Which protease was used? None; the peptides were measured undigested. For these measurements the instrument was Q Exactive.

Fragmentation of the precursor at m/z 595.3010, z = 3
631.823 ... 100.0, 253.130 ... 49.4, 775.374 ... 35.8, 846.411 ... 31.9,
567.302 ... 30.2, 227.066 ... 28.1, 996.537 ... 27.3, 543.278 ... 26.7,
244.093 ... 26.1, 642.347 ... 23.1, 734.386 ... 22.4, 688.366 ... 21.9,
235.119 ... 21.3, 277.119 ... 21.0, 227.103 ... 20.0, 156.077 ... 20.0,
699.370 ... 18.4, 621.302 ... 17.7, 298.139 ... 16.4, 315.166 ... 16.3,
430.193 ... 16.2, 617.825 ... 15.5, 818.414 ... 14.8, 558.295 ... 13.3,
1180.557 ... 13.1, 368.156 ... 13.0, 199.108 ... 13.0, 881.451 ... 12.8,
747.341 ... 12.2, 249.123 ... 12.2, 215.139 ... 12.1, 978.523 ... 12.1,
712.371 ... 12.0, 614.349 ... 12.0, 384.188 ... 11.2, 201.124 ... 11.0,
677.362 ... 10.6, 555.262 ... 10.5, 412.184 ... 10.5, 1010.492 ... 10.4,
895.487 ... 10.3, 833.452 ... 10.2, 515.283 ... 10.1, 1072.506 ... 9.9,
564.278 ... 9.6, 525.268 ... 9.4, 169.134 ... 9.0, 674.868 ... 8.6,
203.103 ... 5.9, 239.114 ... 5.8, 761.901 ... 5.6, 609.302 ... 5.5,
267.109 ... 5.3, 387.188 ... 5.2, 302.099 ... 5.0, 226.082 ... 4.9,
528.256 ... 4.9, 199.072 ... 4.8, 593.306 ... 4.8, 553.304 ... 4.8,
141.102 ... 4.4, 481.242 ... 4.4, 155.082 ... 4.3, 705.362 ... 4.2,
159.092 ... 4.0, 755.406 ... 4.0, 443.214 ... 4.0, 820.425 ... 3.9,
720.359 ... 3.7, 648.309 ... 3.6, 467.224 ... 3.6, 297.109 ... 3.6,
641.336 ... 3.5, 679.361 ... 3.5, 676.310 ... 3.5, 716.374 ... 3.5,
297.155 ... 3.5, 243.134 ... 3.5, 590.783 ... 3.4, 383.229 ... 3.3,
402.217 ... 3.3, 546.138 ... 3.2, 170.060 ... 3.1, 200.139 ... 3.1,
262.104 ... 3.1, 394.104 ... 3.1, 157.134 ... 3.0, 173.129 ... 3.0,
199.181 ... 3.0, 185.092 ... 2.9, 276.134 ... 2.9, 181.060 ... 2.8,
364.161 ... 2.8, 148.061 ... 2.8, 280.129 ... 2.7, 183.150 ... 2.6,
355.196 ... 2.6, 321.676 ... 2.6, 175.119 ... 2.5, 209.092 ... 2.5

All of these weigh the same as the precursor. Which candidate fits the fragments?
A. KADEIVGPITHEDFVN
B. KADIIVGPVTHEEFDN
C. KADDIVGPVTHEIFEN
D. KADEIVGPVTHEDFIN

C.

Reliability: firm, 99%
Peak identities:
- b(2), 200.139
- y(2)-H2O, 244.093
- y(2), 262.104
- b(3)-H2O, 297.155
- b(3)-NH3, 298.139
- internal ADD, 302.099
- b(3), 315.166
- b(6)^2, 321.676
- internal GPVT, 355.196
- internal THE, 368.156
- b(4)-H2O, 412.184
- b(4), 430.193
- internal DDIV, 443.214
- internal VTHE, 467.224
- internal THEI, 481.242
- a(5), 515.283
- b(5)-H2O, 525.268
- b(5), 543.278
- b(11)-H2O^2, 558.295
- internal PVTHE, 564.278
- b(11)^2, 567.302
- a(6), 614.349
- b(12)^2, 631.823
- b(6), 642.347
- internal PVTHEI, 677.362
- b(13)-H2O^2, 679.361
- b(13)^2, 688.366
- b(7), 699.370
- b(14)^2, 761.901
- b(9), 895.487
- b(10)-H2O, 978.523
- b(10), 996.537